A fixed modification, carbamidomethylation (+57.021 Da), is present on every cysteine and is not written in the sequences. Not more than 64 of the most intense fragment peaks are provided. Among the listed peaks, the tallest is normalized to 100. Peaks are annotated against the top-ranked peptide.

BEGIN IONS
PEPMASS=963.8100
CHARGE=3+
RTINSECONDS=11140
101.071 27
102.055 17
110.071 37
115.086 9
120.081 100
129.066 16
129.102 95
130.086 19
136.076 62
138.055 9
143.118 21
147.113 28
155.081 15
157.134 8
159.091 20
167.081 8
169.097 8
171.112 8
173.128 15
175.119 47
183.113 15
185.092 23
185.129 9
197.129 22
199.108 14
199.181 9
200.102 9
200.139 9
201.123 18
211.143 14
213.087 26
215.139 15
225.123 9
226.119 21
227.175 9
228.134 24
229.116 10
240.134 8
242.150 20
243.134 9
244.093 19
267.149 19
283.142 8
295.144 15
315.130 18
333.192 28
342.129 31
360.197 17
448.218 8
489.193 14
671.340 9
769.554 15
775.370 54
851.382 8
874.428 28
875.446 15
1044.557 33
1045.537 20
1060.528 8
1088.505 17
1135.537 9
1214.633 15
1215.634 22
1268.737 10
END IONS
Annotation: 147.11: y1+ +K, 333.19: y2+ +W, 448.22: y3+ +D, 775.37: y7+, 874.43: y8+ +V, 1044.56: y10+ +GL, 1214.63: y12+ +GL, 1088.51: b11+, 129.10: y1-H2O+, 130.09: y1-NH3+, 102.06: a1+, 1060.53: a11+, 228.13: int(GLG), 315.13: int(DQA), 342.13: int(PDE), 489.19: int(PDEF), 101.07: imm Q, 120.08: imm F, 159.09: imm W, 1215.63: y12+ isotope
Proposed peptides:
- EGSLTGTKDQAPDEFVGLGLVGGNVDWK | 90%
Formula: C127H197N33O44
Calculated mass: 2888.4192 Da
Mass error: -3.8 ppm
Bonds covered: 8 of 27
From protein: Brefeldin A-inhibited guanine nucleotide-exchange protein 1 (ARFGEF1, Q9Y6D6)
Protein's organism: Homo sapiens
Observed mass: 2888.408 Da

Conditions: Sample species: Homo sapiens. The sample: material: peripheral blood mononuclear cells; treatment: inflammatory stimulation plus dexamethasone; extract: cytoplasmic proteins. Protease: trypsin. Which fragmentation method? HCD.